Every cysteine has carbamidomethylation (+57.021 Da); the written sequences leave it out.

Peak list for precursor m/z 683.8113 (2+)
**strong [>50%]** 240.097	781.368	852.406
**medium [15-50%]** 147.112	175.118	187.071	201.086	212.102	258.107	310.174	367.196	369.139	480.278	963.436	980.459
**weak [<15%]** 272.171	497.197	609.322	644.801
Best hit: EGAEQAGDELGYK, probability 99%
Chemical formula: C57H87N15O24
Theoretical neutral mass: 1365.6048 Da
Matched intensity: 89%
Observed mass: 1365.608 Da
Assigned peaks:
147.11 → y1+
310.17 → y2+
367.20 → y3+
480.28 → y4+
609.32 → y5+
781.37 → y7+
852.41 → y8+
980.46 → y9+
187.07 → b2+
258.11 → b3+
963.44 → y9-NH3+
240.10 → b3-H2O+
369.14 → b4-H2O+
497.20 → b5-H2O+
201.09 → internal AE

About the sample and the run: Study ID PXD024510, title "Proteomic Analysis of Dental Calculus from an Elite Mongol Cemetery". Protease used: trypsin. The measurements were made on Q Exactive.